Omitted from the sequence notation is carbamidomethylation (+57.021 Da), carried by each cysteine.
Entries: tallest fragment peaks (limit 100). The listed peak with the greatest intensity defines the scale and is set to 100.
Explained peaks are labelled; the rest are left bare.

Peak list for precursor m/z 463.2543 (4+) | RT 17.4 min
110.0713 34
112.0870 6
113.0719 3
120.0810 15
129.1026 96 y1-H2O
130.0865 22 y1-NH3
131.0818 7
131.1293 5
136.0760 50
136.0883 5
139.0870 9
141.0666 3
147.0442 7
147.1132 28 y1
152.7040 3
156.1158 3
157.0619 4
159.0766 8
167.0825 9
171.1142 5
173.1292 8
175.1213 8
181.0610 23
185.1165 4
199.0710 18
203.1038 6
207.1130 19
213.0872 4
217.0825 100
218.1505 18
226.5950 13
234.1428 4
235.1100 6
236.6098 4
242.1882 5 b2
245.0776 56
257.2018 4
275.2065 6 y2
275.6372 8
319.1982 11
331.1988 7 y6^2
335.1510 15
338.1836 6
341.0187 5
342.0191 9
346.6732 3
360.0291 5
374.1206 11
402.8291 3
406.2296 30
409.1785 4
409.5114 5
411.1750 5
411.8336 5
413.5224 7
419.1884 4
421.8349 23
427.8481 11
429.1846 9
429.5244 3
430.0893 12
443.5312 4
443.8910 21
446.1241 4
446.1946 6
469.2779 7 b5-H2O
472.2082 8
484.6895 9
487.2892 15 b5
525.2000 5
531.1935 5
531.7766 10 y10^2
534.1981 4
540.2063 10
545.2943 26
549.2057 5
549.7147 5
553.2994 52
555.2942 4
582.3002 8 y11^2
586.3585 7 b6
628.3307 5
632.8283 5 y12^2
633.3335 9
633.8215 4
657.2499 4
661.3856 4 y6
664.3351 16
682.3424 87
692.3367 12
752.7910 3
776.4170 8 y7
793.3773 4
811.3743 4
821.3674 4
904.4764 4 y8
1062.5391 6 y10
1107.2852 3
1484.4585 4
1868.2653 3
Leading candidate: KIGTSVTTGTQDSGELKK
Match probability: 0.90
Precursor mass error: +4.8 ppm
Backbone bonds with an ion: 10 of 17
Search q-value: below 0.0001
Neutral mass: 1848.988 Da
Residues whose order the peaks leave open: K1-I2, G3-S5, G9-T10, S13-L16
Looks chimeric with: DEEFSTAK (2+, m/z 463.71): y2 218.1505, b2 245.0776, y3 319.1982, b3 374.1206, y4 406.2296, y5 553.2994, y6 682.3424

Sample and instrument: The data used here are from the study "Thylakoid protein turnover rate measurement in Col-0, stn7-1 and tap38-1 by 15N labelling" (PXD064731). Origin (species): Arabidopsis thaliana. Experimental condition: strain: Col-0; genotype: wild type; treatment: 15N metabolic labelling. The digesting enzyme was trypsin. Instrument: Orbitrap Exploris 240, HCD.